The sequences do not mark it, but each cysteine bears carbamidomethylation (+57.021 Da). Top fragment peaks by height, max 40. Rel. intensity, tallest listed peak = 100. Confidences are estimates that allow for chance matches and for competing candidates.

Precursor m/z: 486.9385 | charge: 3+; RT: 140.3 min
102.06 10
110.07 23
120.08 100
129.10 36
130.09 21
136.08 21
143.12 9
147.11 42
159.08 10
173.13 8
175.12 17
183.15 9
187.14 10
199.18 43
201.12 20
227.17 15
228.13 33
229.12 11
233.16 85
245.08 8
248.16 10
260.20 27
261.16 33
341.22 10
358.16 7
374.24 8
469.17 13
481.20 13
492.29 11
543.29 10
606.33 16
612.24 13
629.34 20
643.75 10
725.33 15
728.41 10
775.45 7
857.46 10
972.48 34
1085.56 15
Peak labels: 147.11 = y1 +K | 248.16 = y2 +T | 492.29 = y4 +ML | 629.34 = y5 +H | 728.41 = y6 +V | 857.46 = y7 +E | 972.48 = y8 +D | 1085.56 = y9 +I | 543.29 = y9(2+) | 261.16 = b2 +IF | 374.24 = b3 +I | 606.33 = b10(2+) | 129.10 = y1-H2O | 130.09 = y1-NH3 | 233.16 = a2 | 199.18 = int(II-CO) | 201.12 = int(ID-CO) | 227.17 = int(II) | 229.12 = int(ID) | 245.08 = int(DE) | 358.16 = int(IDE) | 481.20 = int(DEVH) | 102.06 = imm(E) | 110.07 = imm(H) | 120.08 = imm(F)
Likeliest peptide: IFIIDEVHMLTK (prob. 99%)
Elemental formula: C68H111N15O18S; Mass error: -1.1 ppm; Backbone bonds with an ion: 9 of 11; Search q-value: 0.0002; Precursor neutral mass: 1457.794 Da; Residues whose order the peaks leave open: I1-F2, M9-L10

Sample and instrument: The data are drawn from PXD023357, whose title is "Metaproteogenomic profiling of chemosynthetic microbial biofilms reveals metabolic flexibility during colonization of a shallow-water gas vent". Experimental condition: organism: microbial mat metagenome (Epsilon- and Gammaproteobacteria); material: filamentous microbial biofilm; setting: shallow-water marine gas vent, about 3 m depth; extract: total protein, Laemmli buffer and urea, in-gel trypsin digest; method: label-free nanoLC-MS/MS, C18, Q Exactive HF, data-dependent acquisition. The protease used was trypsin.